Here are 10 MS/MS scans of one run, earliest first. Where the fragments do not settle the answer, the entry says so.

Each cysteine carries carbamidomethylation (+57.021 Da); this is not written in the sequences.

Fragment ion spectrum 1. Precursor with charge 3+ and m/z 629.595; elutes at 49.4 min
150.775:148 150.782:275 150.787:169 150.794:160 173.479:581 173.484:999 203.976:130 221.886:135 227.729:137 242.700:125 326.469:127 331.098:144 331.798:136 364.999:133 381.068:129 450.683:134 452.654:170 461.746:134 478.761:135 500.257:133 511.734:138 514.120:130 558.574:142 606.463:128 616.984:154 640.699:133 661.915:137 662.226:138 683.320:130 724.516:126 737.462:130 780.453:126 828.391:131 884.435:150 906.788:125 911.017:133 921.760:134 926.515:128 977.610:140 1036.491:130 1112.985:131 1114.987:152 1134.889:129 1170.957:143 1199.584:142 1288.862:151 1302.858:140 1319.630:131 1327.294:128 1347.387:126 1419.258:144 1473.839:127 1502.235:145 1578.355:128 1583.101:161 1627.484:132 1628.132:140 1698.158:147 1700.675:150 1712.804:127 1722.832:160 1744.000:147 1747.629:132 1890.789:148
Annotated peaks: none
Possible identities: unidentified

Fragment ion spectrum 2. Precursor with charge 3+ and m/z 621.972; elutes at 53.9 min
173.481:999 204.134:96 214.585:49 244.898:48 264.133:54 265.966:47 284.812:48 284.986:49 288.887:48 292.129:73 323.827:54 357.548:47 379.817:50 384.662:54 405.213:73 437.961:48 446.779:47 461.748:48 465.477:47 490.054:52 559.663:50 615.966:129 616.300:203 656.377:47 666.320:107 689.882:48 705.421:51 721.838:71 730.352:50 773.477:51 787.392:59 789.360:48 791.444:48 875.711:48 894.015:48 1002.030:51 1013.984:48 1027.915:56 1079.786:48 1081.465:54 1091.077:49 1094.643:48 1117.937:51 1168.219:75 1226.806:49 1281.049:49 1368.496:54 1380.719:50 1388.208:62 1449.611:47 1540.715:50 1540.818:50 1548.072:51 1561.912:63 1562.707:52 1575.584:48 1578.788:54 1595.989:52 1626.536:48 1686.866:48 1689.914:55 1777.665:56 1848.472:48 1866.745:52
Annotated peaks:
y2	204.134
y13++	666.320
y14++	730.352
b2	292.129
b3	405.213
y14-NH3++	721.838
a2	264.133
prec-H2O+++	615.966
prec-NH3+++	616.300
Possible identities:
1. QYIQDASGHQTFANVGK (prob. 30%)

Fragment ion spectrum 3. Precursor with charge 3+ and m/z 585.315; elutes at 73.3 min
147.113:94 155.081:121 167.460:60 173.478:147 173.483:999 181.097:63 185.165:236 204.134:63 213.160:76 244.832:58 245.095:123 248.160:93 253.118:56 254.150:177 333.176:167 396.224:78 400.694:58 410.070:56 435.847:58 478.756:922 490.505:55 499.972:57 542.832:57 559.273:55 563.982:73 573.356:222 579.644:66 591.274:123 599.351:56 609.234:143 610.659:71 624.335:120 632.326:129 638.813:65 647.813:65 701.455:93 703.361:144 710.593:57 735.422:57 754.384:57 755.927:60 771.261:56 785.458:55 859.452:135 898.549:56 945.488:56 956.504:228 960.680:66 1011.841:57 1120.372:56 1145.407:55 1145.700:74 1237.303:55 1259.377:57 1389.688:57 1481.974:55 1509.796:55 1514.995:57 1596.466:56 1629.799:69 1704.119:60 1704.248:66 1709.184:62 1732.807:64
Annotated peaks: none
Possible identities: no reliable match

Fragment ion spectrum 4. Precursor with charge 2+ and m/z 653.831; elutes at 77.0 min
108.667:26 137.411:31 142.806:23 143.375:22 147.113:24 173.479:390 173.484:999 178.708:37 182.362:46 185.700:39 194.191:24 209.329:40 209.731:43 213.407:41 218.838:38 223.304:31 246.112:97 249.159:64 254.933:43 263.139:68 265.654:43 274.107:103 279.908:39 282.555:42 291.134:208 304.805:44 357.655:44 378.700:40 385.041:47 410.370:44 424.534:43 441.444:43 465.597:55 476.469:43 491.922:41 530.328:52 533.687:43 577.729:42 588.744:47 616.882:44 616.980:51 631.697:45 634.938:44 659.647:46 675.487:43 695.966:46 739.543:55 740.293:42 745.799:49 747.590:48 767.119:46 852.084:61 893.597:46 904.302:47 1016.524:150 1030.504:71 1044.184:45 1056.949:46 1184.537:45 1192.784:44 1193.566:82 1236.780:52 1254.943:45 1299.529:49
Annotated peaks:
y1	147.113
y9	1030.504
y10	1193.566
a2	249.159
Possible identities:
1. LYNLPLSDDEK (prob. 40%)

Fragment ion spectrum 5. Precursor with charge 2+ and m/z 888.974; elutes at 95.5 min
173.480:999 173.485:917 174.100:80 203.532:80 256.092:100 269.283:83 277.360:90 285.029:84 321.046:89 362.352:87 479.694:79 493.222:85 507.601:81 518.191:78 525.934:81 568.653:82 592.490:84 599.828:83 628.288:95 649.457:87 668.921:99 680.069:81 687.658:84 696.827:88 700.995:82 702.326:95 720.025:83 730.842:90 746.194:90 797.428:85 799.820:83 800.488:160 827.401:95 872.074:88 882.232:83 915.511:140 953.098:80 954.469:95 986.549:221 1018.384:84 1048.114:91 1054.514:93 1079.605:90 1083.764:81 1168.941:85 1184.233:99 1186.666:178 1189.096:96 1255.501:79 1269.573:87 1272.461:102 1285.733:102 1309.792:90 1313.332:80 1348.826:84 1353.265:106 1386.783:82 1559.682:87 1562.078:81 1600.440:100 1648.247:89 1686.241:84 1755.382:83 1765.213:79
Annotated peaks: none
Possible identities: none found

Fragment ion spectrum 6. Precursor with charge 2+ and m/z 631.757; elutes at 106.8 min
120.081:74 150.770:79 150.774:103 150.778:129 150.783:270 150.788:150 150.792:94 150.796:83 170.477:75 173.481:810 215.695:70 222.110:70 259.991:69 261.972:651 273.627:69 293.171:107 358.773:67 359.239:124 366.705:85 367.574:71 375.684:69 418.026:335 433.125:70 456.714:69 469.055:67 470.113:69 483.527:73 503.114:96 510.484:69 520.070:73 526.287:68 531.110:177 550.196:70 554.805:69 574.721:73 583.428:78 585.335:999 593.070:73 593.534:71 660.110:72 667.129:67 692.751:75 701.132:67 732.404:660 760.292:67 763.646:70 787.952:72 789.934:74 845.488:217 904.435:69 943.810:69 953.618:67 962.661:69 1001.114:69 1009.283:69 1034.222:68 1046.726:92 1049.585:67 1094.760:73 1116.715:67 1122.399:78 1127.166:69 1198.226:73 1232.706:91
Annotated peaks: none
Possible identities: no confident match

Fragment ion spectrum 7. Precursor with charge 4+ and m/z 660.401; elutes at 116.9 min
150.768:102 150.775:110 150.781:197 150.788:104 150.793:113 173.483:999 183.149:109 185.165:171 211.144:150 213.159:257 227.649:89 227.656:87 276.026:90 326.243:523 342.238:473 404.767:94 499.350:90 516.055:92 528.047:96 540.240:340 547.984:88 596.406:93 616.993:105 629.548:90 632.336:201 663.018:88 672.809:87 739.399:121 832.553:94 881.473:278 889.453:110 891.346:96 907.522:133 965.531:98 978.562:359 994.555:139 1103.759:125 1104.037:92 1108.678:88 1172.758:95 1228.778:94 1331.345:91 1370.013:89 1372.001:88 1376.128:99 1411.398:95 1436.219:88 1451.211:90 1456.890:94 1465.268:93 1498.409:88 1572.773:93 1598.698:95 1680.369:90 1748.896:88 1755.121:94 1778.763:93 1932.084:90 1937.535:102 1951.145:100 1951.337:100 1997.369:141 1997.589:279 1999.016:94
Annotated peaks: none
Possible identities: unknown

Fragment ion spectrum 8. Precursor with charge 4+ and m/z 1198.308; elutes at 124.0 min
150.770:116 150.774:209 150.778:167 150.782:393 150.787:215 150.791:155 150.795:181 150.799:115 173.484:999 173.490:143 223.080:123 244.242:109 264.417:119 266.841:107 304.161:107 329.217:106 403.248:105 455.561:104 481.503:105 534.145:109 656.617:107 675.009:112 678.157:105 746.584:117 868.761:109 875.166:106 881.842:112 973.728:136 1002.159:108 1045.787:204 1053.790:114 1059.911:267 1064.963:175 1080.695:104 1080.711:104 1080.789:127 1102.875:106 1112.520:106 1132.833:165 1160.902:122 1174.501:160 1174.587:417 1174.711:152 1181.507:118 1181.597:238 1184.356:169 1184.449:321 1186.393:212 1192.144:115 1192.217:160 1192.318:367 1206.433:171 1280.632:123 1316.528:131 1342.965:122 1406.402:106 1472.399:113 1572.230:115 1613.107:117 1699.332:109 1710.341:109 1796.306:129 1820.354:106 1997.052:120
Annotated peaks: none
Possible identities: no peptide assigned

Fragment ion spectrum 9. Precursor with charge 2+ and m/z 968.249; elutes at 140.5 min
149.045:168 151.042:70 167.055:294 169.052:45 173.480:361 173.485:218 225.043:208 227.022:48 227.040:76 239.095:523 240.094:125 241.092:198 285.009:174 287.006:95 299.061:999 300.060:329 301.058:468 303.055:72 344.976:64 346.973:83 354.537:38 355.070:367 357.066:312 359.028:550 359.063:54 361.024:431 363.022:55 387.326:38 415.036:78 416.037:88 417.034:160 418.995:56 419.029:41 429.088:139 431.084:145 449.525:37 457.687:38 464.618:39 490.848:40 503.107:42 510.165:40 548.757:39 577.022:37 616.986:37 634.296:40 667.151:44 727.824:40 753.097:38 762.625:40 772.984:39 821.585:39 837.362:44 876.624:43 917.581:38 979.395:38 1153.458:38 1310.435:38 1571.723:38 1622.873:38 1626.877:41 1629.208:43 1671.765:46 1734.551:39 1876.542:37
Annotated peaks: none
Possible identities: no confident match

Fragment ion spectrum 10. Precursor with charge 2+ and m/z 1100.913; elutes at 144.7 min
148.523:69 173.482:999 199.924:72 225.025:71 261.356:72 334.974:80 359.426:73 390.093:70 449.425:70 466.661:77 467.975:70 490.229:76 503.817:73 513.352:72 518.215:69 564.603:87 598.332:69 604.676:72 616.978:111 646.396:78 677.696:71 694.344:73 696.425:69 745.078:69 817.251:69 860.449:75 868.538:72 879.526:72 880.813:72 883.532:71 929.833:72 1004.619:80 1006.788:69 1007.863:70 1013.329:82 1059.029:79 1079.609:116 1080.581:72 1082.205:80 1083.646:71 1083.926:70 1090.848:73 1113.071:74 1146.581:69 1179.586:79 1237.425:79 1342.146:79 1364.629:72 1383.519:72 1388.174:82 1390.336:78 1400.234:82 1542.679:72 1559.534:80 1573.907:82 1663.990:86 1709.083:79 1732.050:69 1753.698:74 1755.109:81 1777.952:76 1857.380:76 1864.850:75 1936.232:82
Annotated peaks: none
Possible identities: none found

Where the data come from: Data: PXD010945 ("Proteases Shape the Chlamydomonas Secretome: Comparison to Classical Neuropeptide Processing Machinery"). Sample: Chlamydomonas reinhardtii. Conditions of this sample: material: soluble secretome of mating gametes; extract: SDS-PAGE gel slice, tryptic digest. The protease here was trypsin. Setup: Orbitrap Fusion, HCD.